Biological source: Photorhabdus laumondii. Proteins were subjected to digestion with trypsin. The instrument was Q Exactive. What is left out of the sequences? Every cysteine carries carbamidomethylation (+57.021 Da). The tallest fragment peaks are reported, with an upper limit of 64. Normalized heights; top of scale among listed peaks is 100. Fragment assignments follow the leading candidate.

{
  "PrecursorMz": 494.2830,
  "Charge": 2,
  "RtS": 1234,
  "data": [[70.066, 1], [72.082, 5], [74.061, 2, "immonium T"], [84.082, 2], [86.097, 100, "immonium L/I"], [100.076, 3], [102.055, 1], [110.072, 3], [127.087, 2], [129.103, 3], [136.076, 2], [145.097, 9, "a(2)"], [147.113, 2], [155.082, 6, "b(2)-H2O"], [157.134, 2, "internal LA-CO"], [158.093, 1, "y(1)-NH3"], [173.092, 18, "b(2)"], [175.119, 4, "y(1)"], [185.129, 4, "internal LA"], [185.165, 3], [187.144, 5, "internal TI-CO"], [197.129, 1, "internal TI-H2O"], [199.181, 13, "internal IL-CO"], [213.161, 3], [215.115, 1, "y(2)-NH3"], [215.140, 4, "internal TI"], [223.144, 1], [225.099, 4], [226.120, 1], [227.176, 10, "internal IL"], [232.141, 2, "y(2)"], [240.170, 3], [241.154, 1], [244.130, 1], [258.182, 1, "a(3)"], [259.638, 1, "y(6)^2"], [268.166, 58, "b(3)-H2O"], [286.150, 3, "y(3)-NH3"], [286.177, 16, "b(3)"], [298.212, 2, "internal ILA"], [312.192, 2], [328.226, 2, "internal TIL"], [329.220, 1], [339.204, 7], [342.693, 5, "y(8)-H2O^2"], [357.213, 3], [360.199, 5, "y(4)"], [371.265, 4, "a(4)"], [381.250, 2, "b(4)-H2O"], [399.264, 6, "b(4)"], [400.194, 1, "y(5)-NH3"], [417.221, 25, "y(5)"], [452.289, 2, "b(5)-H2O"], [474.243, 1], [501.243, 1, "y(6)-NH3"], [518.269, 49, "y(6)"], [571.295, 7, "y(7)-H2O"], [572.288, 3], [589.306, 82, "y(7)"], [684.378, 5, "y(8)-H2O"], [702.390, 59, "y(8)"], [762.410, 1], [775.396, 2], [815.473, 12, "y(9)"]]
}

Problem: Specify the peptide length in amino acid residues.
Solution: 11 residues in total.

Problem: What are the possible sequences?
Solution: ATILATGGAGR
Reliability: confident, 99%

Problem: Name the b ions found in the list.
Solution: b2, b3 and b4.

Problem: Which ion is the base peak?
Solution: m/z 86.097 = immonium L/I; the immonium ion of leucine or isoleucine.